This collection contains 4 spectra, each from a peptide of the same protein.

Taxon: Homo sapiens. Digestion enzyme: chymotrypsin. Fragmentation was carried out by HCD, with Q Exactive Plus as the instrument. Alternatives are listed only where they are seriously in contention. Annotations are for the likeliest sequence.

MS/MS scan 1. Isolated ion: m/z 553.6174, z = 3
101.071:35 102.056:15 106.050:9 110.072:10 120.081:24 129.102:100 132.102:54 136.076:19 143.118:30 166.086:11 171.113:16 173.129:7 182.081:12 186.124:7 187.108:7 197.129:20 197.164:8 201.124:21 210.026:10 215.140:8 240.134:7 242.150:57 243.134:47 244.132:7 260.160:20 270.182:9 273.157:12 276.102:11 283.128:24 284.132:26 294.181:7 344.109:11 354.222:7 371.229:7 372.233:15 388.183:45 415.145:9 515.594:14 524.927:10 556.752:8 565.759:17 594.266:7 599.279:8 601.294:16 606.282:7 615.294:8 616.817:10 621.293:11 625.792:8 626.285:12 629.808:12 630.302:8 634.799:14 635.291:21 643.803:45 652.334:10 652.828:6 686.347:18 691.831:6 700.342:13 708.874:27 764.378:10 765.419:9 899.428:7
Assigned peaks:
ion	m/z
y1	132.102
y2	260.160
b3	273.157
b4	388.183
b6	599.279
b11²⁺	565.759
b12²⁺	615.294
b13²⁺	643.803
b14²⁺	700.342
b15²⁺	764.378
y2-H2O	242.150
y2-NH3	243.134
b11-H2O²⁺	556.752
b12-H2O²⁺	606.282
b13-H2O²⁺	634.799
b13-NH3²⁺	635.291
b14-NH3²⁺	691.831
int SVG	244.132
int VGI	270.182
Imm-Q	101.071
ID: SGKDPNSKDNSVGIQL (0.99)

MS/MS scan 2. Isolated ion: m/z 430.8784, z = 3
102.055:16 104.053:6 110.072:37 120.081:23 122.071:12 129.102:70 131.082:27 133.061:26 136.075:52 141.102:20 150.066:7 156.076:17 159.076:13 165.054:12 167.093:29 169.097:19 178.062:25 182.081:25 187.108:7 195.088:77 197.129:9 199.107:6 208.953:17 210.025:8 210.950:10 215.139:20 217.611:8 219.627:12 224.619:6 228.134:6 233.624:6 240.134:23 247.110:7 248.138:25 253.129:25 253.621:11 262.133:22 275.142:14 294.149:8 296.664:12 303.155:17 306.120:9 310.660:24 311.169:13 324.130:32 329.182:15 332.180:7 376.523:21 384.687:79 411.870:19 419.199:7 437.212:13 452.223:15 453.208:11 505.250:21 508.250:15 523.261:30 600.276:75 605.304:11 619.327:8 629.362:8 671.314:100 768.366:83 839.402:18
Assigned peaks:
ion	m/z
y1	182.081
y3	453.208
y4	600.276
y5	671.314
y6	768.366
y6²⁺	384.687
y7	839.402
y10³⁺	411.870
b2	195.088
b3	324.130
b4	452.223
b5	523.261
b5²⁺	262.133
b6²⁺	310.660
b3-H2O	306.120
b4-H2O²⁺	217.611
b5-H2O	505.250
b5-H2O²⁺	253.129
b5-NH3²⁺	253.621
a2	167.093
int AP-CO	141.102
int AP	169.097
int APA	240.134
int EKA-H2O	311.169
int EKA	329.182
int FRD	419.199
Imm-E	102.055
Imm-H	110.072
Imm-F	120.081
Imm-Y	136.075
ID: GHEKAPAFRDY (0.99)

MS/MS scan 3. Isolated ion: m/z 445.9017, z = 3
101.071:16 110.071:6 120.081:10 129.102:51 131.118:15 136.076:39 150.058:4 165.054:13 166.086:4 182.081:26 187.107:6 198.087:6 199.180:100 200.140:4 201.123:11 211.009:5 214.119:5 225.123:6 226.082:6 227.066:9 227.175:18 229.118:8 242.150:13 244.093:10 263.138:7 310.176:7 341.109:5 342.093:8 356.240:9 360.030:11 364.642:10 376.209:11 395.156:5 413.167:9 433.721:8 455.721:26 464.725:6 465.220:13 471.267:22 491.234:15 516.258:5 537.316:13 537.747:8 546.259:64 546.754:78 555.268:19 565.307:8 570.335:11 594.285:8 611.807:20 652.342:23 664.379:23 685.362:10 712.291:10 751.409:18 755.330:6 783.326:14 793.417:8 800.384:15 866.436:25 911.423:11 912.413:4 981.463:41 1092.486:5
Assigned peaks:
ion	m/z
y1	182.081
y2	310.176
y4	537.316
y5	652.342
y6	751.409
y6²⁺	376.209
y7	866.436
y7²⁺	433.721
y8	981.463
y8²⁺	491.234
y9²⁺	555.268
y10²⁺	611.807
b2	227.175
y9-NH3	1092.486
y9-H2O²⁺	546.259
y9-NH3²⁺	546.754
a2	199.180
int AK	200.140
int LQ	242.150
int QD	244.093
int RAK	356.240
int DRAK	471.267
Imm-Q	101.071
Imm-Y	136.076
ID: LLQDDVDRAKY (0.99)

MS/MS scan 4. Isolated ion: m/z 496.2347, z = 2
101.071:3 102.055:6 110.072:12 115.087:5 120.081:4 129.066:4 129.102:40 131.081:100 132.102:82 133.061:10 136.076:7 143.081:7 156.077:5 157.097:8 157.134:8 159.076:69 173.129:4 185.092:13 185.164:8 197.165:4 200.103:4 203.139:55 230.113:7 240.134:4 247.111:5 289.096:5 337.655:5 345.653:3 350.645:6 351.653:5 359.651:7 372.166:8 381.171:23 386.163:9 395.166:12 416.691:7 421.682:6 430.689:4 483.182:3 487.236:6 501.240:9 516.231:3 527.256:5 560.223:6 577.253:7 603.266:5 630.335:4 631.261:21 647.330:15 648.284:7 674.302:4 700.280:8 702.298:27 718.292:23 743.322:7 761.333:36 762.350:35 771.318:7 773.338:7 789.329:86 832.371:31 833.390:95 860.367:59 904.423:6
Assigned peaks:
ion	m/z
y1	132.102
y2	203.139
y6	647.330
y7	762.350
y8	833.390
y9	904.423
b2	159.076
b3	230.113
b5	501.240
b7	718.292
b7²⁺	359.651
b8	789.329
b8²⁺	395.166
b9	860.367
b9²⁺	430.689
b7-H2O	700.280
b7-H2O²⁺	350.645
b8-H2O	771.318
b8-H2O²⁺	386.163
b9-H2O²⁺	421.682
a2	131.081
a8	761.333
a9	832.371
int GA-CO	101.071
int AA-CO	115.087
int GA	129.066
int AA	143.081
int GAA	200.103
int C[Carbamidomethyl]GA	289.096
ID: SAADRC[Carbamidomethyl]GAAL (0.99)

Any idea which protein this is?
DNA-dependent protein kinase catalytic subunit (PRKDC, P78527).